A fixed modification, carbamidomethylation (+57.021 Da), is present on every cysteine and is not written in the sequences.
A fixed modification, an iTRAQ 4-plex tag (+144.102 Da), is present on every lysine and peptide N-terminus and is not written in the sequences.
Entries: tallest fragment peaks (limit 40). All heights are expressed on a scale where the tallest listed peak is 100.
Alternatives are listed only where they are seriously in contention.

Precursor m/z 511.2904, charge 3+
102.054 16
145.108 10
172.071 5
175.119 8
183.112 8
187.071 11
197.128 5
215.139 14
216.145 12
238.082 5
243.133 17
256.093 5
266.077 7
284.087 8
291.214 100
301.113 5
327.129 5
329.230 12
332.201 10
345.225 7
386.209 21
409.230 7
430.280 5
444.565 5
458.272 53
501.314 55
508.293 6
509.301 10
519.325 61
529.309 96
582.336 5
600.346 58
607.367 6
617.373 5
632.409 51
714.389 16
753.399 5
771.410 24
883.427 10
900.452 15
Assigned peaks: 291.214 = y1 | 519.325 = y3 | 632.409 = y4 | 216.145 = b1 | 329.230 = b2 | 458.272 = b3 | 529.309 = b4 | 600.346 = b5 | 714.389 = b6 | 771.410 = b7 | 900.452 = b8 | 501.314 = y3-H2O | 582.336 = b5-H2O | 753.399 = b7-H2O | 883.427 = b8-NH3 | 430.280 = a3 | 172.071 = internal NG | 187.071 = internal GE | 215.139 = internal LE-CO | 243.133 = internal LE | 301.113 = internal NGE | 102.054 = immonium E | 145.108 = whole tag
Peptide call: ALEAANGELEVK (prob. 0.99)
PTMs: only the fixed ones
Formula: C61[13C]6H114N16[15N]2O22
Calculated monoisotopic mass: 1530.8497 Da
Error: -0.2 ppm
Backbone bonds with an ion: 10 of 11
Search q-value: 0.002
Protein match: Keratin, type I cytoskeletal 19 (KRT19, P08727)
Organism: Homo sapiens
Observed mass: 1530.849 Da

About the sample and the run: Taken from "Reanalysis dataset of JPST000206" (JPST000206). Sample from Homo sapiens. Quantitative phosphoproteomics comparing a metastatic clone of the colorectal cancer cell line HCT116 with its non-metastatic parent clone. Recorded for this sample: strain: HCT116; material: cells; extract: IMAC phosphopeptide enrichment; itraq mix: metastatic clone (116, 117) and non-metastatic parent clone (114, 115). Enzymatic digestion was performed using trypsin. Run on LTQ Orbitrap Velos.